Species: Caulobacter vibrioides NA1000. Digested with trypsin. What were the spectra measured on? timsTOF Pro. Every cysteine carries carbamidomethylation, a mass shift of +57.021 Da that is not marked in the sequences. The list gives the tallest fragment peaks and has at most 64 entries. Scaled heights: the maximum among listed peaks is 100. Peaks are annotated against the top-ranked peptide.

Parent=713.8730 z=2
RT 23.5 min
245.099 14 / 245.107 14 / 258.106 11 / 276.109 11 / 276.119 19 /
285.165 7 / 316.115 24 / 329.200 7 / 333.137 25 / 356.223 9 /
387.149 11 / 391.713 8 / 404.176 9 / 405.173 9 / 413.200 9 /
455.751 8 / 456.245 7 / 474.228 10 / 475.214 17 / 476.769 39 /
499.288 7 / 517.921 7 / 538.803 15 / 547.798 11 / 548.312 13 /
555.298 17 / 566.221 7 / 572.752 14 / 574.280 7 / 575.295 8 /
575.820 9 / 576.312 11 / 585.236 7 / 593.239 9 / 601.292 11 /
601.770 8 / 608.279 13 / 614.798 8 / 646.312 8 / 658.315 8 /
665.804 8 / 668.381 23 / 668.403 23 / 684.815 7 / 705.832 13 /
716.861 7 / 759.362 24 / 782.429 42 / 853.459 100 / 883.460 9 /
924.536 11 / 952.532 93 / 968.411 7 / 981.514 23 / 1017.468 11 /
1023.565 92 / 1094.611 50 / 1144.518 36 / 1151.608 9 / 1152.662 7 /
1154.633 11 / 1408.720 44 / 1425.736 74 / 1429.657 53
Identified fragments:
ion	m/z
y2 +QE	276.119
y3 +G	333.137
y4 +A	404.176
y5 +A	475.214
y6 +V	574.280
y9 +GGA	759.362
b3 +RAG	285.165
b7	555.298
b8 +L	668.381
b10 +GG	782.429
b10++	391.713
b11 +A	853.459
b12 +V	952.532
b12++	476.769
b13 +A	1023.565
b14 +A	1094.611
b14++	547.798
b15 +G	1151.608
b15++	576.312
y2-H2O	258.106
y3-NH3	316.115
y4-NH3	387.149
b14-H2O++	538.803
a12	924.536
Sequence: RAGAAGALGGAVAAGQE
Match probability: 0.99
Molecular formula: C58H99N21O21
Error: -0.7 ppm
Explained intensity: 54%
Backbone bonds with an ion: 9 of 16
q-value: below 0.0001
Protein: OAR protein (CCNA_00974, A0A0H3C6X0)
Residues: 518-534
Protein's organism: Caulobacter vibrioides
Precursor neutral mass: 1425.731 Da
Specificity: one end was not made by the enzyme